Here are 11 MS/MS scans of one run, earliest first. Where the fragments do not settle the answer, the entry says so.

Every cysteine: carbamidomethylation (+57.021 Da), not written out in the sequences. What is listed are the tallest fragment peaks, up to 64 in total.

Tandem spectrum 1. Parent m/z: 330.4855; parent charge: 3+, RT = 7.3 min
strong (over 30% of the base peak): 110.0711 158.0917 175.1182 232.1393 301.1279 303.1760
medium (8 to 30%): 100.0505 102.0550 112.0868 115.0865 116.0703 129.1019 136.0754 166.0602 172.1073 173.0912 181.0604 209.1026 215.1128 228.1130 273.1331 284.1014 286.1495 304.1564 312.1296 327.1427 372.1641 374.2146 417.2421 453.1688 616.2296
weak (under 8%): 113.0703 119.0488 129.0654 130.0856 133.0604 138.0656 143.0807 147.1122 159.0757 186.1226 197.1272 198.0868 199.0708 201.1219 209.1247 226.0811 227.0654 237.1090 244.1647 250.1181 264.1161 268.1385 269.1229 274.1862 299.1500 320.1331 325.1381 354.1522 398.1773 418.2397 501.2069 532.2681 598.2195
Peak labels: no ion series assigned
Ranked matches: unidentified
Observed mass: 988.435 Da

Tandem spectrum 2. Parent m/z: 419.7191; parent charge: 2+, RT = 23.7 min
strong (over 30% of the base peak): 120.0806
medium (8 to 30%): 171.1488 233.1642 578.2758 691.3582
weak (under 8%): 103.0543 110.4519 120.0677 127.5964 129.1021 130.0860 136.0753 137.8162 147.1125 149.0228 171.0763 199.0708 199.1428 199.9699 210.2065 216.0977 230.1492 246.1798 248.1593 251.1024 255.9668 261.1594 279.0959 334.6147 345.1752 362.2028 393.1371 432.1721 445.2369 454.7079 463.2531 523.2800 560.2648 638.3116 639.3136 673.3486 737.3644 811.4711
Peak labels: 147.1125: y1 +K, 248.1593: y2 +T, 362.2028: y3 +N, 463.2531: y4 +T, 578.2758: y5 +D, 691.3582: y6 +L, 261.1594: b2 +FL, 129.1021: y1-H2O, 130.0860: y1-NH3, 230.1492: y2-H2O, 345.1752: y3-NH3, 445.2369: y4-H2O, 560.2648: y5-H2O, 673.3486: y6-H2O, 233.1642: a2, 216.0977: int TN, 432.1721: int DTNT, 120.0806: F immonium
Ranked matches:
#1 FLDTNTK - high, 98%
Theoretical neutral mass: 837.4232 Da
Cleavages seen: 6 of 6
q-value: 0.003
Observed mass: 837.424 Da

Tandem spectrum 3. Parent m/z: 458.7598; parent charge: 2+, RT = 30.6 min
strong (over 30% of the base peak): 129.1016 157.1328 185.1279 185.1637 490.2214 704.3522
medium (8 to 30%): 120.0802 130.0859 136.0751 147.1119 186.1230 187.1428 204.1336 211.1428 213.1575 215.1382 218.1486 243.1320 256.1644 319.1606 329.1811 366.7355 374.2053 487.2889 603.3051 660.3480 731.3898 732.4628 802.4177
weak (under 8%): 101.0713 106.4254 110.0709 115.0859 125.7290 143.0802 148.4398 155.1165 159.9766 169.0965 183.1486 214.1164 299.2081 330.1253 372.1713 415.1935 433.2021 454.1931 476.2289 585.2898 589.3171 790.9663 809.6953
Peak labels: 147.1119: y1 +K, 204.1336: y2 +G, 319.1606: y3 +D, 433.2021: y4 +N, 490.2214: y5 +G, 603.3051: y6 +L, 704.3522: y7 +T, 213.1575: b2 +VI, 129.1016: y1-H2O, 130.0859: y1-NH3, 186.1230: y2-H2O, 415.1935: y4-H2O, 585.2898: y6-H2O, 185.1637: a2
Ranked matches:
#1 VITLGNDGK - high, 99%
Theoretical neutral mass: 915.5025 Da
Cleavages seen: 7 of 8
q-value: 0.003
Observed mass: 915.505 Da

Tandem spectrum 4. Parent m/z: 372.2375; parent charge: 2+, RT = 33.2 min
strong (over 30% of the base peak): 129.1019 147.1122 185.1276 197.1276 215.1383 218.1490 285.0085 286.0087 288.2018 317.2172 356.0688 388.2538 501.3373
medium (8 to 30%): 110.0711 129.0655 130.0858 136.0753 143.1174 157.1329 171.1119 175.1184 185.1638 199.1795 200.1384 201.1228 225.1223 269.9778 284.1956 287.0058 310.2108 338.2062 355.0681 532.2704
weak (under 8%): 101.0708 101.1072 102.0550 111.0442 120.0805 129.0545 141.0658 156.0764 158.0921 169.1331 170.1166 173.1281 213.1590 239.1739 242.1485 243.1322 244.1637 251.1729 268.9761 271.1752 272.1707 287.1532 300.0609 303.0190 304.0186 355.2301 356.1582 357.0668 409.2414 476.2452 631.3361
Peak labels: 147.1122: y1 +K, 218.1490: y2 +A, 317.2172: y3 +V, 388.2538: y4 +A, 501.3373: y5 +I, 251.1729: y5++, 243.1322: b2 +EI, 129.1019: y1-H2O, 130.0858: y1-NH3, 200.1384: y2-H2O, 201.1228: y2-NH3, 225.1223: b2-H2O, 338.2062: b3-H2O, 409.2414: b4-H2O, 102.0550: a1, 215.1383: a2, 242.1485: int AVA, 284.1956: int IAV, 355.2301: int IAVA, 101.1072: K immonium
Ranked matches:
#1 EIIAVAK - fairly high, 95%
Theoretical neutral mass: 742.4589 Da
Cleavages seen: 5 of 6
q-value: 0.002
Observed mass: 742.460 Da

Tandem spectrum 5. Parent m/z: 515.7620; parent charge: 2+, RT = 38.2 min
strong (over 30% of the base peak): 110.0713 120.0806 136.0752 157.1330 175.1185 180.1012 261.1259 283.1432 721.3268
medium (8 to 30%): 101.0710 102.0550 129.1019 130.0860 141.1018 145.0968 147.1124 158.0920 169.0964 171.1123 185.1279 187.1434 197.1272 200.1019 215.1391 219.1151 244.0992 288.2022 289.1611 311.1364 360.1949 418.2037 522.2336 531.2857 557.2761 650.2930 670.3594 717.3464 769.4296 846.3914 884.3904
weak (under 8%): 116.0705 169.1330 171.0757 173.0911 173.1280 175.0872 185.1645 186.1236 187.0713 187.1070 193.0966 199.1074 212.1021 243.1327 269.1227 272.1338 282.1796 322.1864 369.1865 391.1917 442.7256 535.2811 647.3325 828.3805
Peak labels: 175.1185: y1 +R, 289.1611: y2 +N, 418.2037: y3 +E, 531.2857: y4 +L, 717.3464: y6 +GE, 846.3914: y7 +E, 185.1279: b2 +AL, 158.0920: y1-NH3, 272.1338: y2-NH3, 828.3805: y7-H2O, 157.1330: a2, 102.0550: E immonium
Ranked matches:
#1 ALEGELENR - fairly high, 95%
Theoretical neutral mass: 1029.5091 Da
Cleavages seen: 6 of 8
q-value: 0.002
Observed mass: 1029.509 Da
Likely interfering peptide: FYAQMSER (2+), giving 311.1364: b2, 391.1917: y3, 522.2336: y4, 650.2930: y5, 721.3268: y6, 884.3904: y7

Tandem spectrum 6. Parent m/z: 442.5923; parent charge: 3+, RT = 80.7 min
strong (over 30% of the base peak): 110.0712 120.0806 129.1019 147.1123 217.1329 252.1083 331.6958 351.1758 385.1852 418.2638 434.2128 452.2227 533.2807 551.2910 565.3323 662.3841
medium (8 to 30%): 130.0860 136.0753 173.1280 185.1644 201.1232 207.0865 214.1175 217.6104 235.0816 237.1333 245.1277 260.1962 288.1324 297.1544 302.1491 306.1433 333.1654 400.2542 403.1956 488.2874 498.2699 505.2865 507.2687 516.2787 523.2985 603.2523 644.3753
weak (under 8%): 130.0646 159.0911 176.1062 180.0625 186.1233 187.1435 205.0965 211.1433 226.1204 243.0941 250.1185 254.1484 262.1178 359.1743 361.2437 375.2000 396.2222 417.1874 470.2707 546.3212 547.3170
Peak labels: no ion series assigned
Ranked matches: unassigned
Observed mass: 1324.755 Da

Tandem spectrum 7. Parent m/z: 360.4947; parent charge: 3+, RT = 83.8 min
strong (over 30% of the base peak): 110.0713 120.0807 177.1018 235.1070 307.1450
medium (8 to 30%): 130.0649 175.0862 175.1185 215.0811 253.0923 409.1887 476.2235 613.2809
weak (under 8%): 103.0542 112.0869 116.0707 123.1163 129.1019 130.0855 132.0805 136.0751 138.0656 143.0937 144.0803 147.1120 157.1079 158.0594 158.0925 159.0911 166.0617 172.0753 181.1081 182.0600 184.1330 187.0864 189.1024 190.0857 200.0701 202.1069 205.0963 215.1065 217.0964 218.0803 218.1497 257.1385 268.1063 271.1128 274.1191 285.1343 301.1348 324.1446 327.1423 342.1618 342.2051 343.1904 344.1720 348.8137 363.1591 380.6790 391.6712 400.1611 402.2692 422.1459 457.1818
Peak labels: 147.1120: y1 +K, 307.1450: y2 +C, 271.1128: b2 +(ac)-MP, 457.1818: b3 +W, 613.2809: b4 +R, 129.1019: y1-H2O, 130.0855: y1-NH3, 112.0869: R-NH3 immonium, 159.0911: W immonium
Ranked matches:
#1 (ac)-MPWRCCK - very low, 30%
Observed mass: 1078.462 Da

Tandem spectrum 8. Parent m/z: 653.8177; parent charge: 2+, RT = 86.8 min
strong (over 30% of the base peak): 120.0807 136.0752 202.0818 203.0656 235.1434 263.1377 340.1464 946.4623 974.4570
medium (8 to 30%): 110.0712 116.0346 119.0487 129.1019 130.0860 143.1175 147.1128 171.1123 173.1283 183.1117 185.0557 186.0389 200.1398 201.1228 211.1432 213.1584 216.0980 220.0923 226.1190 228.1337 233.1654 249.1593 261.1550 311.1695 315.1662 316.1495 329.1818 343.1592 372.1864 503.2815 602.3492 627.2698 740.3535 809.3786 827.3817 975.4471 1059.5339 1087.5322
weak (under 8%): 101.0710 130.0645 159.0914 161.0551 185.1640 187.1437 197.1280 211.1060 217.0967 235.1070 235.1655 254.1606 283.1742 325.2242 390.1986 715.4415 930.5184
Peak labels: 220.0923: y2 +NS, 254.1606: b2 +RP, 627.2698: b5 +EED, 740.3535: b6 +L, 827.3817: b7 +S, 974.4570: b8 +F, 1087.5322: b9 +L, 202.0818: y2-H2O, 203.0656: y2-NH3, 315.1662: y3-H2O, 316.1495: y3-NH3, 809.3786: b7-H2O, 946.4623: a8, 120.0807: F immonium
Ranked matches:
#1 RPEEDLSFLNS - fairly high, 90%
Theoretical neutral mass: 1305.6201 Da
Cleavages seen: 6 of 10
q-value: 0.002
Observed mass: 1305.621 Da

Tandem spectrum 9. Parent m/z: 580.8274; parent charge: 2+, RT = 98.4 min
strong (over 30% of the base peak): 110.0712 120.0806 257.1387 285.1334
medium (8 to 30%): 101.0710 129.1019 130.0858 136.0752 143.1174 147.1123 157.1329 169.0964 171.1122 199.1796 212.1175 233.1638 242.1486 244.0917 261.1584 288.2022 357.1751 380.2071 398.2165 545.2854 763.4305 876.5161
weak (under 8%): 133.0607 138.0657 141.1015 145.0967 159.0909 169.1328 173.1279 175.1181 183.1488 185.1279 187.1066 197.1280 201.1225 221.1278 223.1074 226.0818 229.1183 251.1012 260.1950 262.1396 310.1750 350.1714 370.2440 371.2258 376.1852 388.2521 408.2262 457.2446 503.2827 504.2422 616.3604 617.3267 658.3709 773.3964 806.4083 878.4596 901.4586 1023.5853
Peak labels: no ion series assigned
Ranked matches: unknown
Observed mass: 1159.640 Da

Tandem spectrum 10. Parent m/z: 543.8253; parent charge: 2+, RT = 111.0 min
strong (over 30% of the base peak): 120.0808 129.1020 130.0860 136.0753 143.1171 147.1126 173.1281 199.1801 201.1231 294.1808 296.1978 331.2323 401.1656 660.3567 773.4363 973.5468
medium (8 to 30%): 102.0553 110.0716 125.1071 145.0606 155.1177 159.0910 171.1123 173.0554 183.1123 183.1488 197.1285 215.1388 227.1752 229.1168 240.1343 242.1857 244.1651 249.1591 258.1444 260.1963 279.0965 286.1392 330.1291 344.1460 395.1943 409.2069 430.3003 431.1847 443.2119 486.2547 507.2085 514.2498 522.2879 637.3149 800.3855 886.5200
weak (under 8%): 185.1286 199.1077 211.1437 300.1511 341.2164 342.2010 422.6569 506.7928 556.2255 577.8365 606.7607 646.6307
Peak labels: 147.1126: y1 +K, 260.1963: y2 +L, 331.2323: y3 +A, 430.3003: y4 +V, 660.3567: y6 +DD, 773.4363: y7 +L, 886.5200: y8 +L, 973.5468: y9 +S, 201.1231: b2 +LS, 129.1020: y1-H2O, 130.0860: y1-NH3, 242.1857: y2-H2O, 183.1123: b2-H2O, 296.1978: b3-H2O, 173.1281: a2, 286.1392: int DVA, 330.1291: int DDV, 342.2010: int LLD, 344.1460: int LDD, 401.1656: int DDVA, 443.2119: int LDDV
Ranked matches:
#1 LSLLDDVALK - high, 99%
Theoretical neutral mass: 1085.6332 Da
Cleavages seen: 8 of 9
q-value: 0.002
Observed mass: 1085.636 Da

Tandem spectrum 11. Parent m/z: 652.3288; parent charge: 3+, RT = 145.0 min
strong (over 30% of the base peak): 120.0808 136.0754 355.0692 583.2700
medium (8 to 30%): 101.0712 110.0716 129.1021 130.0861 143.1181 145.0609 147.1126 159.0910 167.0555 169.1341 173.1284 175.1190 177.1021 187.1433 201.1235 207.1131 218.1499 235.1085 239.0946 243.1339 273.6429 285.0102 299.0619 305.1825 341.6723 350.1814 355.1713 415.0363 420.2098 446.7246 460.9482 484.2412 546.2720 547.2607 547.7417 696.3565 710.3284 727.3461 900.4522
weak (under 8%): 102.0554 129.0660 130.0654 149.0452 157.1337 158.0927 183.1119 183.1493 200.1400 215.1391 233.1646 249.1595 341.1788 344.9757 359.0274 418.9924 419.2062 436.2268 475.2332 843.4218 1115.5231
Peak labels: no ion series assigned
Ranked matches: no confident match
Observed mass: 1953.965 Da

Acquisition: Protease: trypsin. Instrument: Q Exactive, HCD.